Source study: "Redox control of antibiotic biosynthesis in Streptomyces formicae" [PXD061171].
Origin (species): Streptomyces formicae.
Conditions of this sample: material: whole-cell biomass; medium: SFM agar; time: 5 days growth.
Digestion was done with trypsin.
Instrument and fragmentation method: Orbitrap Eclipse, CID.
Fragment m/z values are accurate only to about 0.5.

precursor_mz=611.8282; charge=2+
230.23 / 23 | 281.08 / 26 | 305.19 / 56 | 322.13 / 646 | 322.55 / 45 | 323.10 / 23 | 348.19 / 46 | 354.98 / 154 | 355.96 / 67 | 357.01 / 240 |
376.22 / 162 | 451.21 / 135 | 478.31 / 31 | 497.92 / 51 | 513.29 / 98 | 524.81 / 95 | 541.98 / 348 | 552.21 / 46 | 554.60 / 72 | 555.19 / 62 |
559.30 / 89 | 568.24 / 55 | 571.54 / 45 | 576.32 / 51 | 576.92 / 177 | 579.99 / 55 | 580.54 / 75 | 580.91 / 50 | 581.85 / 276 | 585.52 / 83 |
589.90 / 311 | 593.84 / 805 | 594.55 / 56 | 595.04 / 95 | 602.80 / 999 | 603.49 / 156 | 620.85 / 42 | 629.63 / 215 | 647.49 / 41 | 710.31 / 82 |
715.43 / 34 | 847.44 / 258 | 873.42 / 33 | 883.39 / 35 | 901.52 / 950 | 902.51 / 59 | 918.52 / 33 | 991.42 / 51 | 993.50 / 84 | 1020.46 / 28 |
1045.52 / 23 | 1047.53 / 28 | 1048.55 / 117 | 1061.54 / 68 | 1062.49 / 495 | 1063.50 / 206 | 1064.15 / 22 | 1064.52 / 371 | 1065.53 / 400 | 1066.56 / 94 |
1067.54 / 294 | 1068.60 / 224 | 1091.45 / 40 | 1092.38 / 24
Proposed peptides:
* (tmtpro)-AHTTGEFR, probability 99%
Modified residues: a TMTpro tag on the N-terminus
Theoretical neutral mass: 1221.6427 Da
Mass error: -0.7 ppm
Explained intensity: 37%
Bonds covered: 6 of 7
Protein: Putative thioesterase (KY5_7339, A0A291QLE5)
Protein positions: 212-219
Species: Streptomyces formicae
Order not fixed by the main ion series: none
Labelled peaks: 602.80 (p-H2O^2), 901.52 (b6), 322.13 (y2), 847.44 (y7), 376.22 (b1), 451.21 (y3), 1048.55 (b7), 513.29 (b2), 524.81 (b7^2), 710.31 (y6), 902.51 (b6+i), 348.19 (a1), 883.39 (b6-H2O), 715.43 (b4), 873.42 (a6)